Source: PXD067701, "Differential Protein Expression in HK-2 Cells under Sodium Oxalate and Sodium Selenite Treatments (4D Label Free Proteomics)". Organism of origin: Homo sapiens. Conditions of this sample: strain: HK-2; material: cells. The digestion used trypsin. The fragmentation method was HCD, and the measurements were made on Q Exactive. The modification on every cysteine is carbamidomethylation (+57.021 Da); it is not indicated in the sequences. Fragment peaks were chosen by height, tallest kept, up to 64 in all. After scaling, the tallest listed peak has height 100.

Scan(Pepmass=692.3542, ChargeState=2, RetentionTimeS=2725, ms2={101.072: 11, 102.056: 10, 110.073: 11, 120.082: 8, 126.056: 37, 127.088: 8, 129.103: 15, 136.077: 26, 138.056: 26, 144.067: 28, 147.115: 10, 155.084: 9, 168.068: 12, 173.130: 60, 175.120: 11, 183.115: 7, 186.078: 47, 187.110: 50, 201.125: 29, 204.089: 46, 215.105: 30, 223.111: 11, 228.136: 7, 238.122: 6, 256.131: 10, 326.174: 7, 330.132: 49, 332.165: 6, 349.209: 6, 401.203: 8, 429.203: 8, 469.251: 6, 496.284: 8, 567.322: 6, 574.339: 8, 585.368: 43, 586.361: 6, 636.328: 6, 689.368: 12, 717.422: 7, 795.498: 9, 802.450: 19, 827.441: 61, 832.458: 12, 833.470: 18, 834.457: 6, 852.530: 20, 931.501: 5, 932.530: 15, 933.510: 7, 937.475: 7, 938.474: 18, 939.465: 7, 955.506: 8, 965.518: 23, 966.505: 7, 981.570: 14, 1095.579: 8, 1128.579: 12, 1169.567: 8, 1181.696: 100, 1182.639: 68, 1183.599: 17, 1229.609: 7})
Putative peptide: DVDVQPYAFTTK - 99%
Molecular formula: C63H94N14O21 | Bond coverage: 8 of 11 | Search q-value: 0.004 | Source protein: GTP-binding protein 4 (GTPBP4, Q9BZE4) | Cleavage: one end was not made by the enzyme | Stretches of unproven order: D1-V2, P6-Y7
Marked peaks: {"101.072": "imm Q", "120.082": "imm F", "129.103": "y1-18", "136.077": "imm Y", "147.115": "y1", "187.110": "a2", "215.105": "b2", "330.132": "b3", "332.165": "int. PYA", "349.209": "y3", "429.203": "b4", "469.251": "y8-18^2+", "496.284": "y4", "567.322": "y5", "827.441": "y7", "937.475": "y8-18", "938.474": "y8-17", "955.506": "y8"}